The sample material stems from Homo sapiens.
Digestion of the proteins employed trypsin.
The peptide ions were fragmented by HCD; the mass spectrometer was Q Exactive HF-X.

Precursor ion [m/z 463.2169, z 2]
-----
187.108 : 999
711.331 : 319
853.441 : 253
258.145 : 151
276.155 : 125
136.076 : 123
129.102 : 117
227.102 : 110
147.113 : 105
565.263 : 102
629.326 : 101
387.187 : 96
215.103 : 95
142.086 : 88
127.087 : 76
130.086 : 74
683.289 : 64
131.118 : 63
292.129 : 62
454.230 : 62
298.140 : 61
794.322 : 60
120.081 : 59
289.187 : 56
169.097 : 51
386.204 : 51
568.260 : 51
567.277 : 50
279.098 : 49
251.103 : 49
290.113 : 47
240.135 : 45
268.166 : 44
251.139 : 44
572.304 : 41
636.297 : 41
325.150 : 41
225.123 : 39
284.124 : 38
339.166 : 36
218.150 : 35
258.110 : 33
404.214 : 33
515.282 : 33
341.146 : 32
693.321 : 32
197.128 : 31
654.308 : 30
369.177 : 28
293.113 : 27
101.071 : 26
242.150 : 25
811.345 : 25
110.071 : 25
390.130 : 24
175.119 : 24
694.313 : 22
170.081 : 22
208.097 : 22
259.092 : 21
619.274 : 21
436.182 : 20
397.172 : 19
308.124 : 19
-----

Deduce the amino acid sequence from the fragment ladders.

Precursor at m/z 463.2169 and 2+, hence neutral mass 924.419 Da.

y ions in order from the C-terminus, measured from water plus a proton (19.018):
y1 147.113: +128.095 = K
y2 276.155: +129.042 = E
y3 404.214: +128.059 = Q
y4 567.277: +163.063 = Y
y5 654.308: +87.031 = S
y6 711.331: +57.023 = G
Going from the last y ion to the whole peptide (MH+): 214.10 = possibly D + V

Reading, N- to C-terminus: (214.10 Da)GSYQEK (unresolved stretches are given as masses).

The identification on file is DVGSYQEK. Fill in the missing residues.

214.10 = DV (calculated 214.095)
The whole peptide comes to 924.419 Da, against 924.419 measured.

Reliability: 99%
Interpreted peaks:
- 147.11: y(1)
- 276.16: y(2)
- 404.21: y(3)
- 567.28: y(4)
- 654.31: y(5)
- 711.33: y(6)
- 215.10: b(2)
- 129.10: y(1)-H2O
- 130.09: y(1)-NH3
- 258.15: y(2)-H2O
- 386.20: y(3)-H2O
- 387.19: y(3)-NH3
- 636.30: y(5)-H2O
- 693.32: y(6)-H2O
- 341.15: b(4)-H2O
- 187.11: a(2)
- 251.10: internal-SY
- 258.11: internal-QE
- 290.11: internal-GSY-H2O
- 292.13: internal-YQ
- 308.12: internal-GSY
- 436.18: internal-GSYQ
- 101.07: Imm-Q
- 136.08: Imm-Y